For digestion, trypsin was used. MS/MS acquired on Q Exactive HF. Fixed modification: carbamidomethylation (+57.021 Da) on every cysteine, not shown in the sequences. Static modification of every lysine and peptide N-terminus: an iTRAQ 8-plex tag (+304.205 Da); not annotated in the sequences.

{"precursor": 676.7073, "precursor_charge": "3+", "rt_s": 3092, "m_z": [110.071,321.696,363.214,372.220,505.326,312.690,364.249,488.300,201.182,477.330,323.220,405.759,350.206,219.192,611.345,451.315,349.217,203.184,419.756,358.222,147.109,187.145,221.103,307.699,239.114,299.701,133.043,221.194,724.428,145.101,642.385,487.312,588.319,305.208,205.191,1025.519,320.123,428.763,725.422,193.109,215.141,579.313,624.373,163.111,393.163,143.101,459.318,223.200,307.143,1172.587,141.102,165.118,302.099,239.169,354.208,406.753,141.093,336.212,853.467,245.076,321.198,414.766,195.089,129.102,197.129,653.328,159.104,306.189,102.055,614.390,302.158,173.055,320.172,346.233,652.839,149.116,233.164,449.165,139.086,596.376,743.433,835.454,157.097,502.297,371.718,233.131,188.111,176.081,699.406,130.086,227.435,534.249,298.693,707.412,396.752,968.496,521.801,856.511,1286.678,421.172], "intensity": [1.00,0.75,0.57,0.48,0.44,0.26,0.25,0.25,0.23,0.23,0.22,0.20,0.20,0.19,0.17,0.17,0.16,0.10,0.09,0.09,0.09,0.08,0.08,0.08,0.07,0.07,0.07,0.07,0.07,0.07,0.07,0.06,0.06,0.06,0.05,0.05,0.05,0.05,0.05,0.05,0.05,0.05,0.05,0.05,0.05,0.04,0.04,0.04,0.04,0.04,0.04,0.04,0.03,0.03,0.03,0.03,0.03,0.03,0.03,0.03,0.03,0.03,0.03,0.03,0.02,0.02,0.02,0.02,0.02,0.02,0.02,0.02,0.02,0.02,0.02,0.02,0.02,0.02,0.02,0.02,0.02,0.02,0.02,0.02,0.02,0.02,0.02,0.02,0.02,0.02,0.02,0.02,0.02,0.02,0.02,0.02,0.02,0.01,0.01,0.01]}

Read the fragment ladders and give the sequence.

Given a precursor m/z of 676.7073 and a charge of 3+, the neutral mass equals 2027.100 Da.

Starting from water plus a proton (19.018), the y series reads from the C-terminus:
y1 451.315: +432.297 = K(+304.21)
y2 611.345: +160.030 = C(+57.02)
y3 724.428: +113.083 = L/I
y4 853.467: +129.039 = E
y5 968.496: +115.029 = D
y6 1025.519: +57.023 = G
y7 1172.587: +147.068 = F
Delta (MH+ - last y): 855.52 = a gap (residues unknown)

Beginning at a proton (1.007), read the b ions from the N-terminus:
b2 505.326: +504.319 = perhaps L/I + S, or T + V, after taking off the terminal +304.21 (order unknown)
b3 642.385: +137.059 = H
b4 743.433: +101.048 = T
b5 856.511: +113.078 = L/I

From these steps alone: [504.319]HTLFGDELCK. Each L may be isoleucine.

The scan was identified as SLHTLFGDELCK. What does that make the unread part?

504.319 = (+304.21)-SL (calculated 504.321)
Peptide mass: 2027.097 Da (calculated).

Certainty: 99%
Peak identities:
Imm-E	102.055
Imm-H	110.071
Imm-C(cam)	133.043
internal GD	173.055
internal HT-H2O	221.103
internal HT	239.114
internal DE	245.076
internal GDE	302.099
b3-H2O²⁺	312.690
internal FGD	320.123
b3²⁺	321.696
y3-NH3²⁺	354.208
b4-H2O²⁺	363.214
a1	364.249
b4²⁺	372.220
b5-H2O²⁺	419.756
b5²⁺	428.763
internal FGDE	449.165
y1	451.315
a2	477.330
b2-H2O	487.312
b6²⁺	502.297
b2	505.326
b7-H2O²⁺	521.801
b8-H2O²⁺	579.313
b8²⁺	588.319
y2	611.345
a3	614.390
b3-H2O	624.373
b3	642.385
b9²⁺	652.839
y3	724.428
b4-H2O	725.422
b4	743.433
y4-H2O	835.454
y4	853.467
b5	856.511
y5	968.496
y6	1025.519
y7	1172.587